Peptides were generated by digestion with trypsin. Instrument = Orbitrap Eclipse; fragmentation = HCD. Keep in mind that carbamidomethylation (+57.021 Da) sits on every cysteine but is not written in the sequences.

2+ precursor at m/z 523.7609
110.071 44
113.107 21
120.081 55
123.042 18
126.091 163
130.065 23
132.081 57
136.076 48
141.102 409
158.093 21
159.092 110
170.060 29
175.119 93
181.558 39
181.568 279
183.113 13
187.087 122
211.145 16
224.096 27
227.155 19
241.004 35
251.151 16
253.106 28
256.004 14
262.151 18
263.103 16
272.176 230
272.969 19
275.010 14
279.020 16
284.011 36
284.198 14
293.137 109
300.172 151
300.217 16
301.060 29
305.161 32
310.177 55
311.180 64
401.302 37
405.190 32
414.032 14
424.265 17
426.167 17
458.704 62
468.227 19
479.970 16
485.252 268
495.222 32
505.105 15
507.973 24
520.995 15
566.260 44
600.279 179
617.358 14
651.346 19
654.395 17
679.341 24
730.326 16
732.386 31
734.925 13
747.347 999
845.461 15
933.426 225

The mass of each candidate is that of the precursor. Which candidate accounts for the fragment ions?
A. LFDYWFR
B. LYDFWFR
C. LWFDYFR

Answer: C
Compare the matched b and y ions: 2 for A, 2 for B and 6 for C.

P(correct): 0.99
Annotation: 175.119 y1; 485.252 y3; 600.279 y4; 747.347 y5; 933.426 y6; 300.172 b2; 158.093 y1-NH3; 305.161 y2-NH3; 468.227 y3-NH3; 730.326 y5-NH3; 458.704 y6-NH3++; 272.176 a2; 263.103 FD internal; 426.167 FDY internal; 120.081 F immonium; 136.076 Y immonium; 159.092 W immonium